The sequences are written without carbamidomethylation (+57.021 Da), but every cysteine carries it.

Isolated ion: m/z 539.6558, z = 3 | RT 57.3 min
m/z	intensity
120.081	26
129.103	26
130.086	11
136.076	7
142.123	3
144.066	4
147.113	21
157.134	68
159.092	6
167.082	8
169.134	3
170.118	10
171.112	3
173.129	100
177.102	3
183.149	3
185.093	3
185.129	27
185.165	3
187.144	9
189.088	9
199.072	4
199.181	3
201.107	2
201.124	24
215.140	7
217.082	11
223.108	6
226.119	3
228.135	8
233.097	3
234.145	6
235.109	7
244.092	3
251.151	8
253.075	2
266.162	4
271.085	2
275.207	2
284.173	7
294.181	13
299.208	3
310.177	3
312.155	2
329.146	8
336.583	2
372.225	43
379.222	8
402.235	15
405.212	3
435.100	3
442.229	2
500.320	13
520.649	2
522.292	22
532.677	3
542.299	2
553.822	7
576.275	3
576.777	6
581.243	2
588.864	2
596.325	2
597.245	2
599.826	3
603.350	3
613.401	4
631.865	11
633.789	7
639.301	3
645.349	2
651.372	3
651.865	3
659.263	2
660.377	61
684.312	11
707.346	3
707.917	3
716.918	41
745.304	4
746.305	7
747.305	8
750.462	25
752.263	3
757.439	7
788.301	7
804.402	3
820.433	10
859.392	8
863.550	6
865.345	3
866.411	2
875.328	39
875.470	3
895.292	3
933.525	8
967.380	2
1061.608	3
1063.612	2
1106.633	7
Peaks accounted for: 129.10 y1-H2O, 130.09 y1-NH3, 147.11 y1, 157.13 a2, 185.13 b2, 201.12 y2-NH3, 226.12 internal-PGA, 228.14 internal-LGG, 329.15 internal-GGVD, 372.23 y4, 500.32 y5, 553.82 y10++, 603.35 y11++, 613.40 y6, 631.87 y12++, 651.37 y13-H2O++, 651.87 y13-NH3++, 660.38 y13++, 707.92 y14-H2O++, 716.92 y14++, 750.46 y7, 863.55 y8, 1106.63 y10
Candidate peptides:
1. AILGGVDQIHIKPGAK [99%]
PTMs: none | Formula: C73H125N21O20 | Calculated monoisotopic mass: 1615.9410 Da | Cleavages seen: 11 of 15 | Organism: Homo sapiens | Observed mass: 1615.946 Da | Residues whose order the peaks leave open: A1-I2, D7-Q8, P13-A15

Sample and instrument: The analysed material came from Homo sapiens. Experimental condition: treatment: SP1 motif DNA; method: label-free; digestion: trypsin and LysC. Precursors were fragmented using HCD.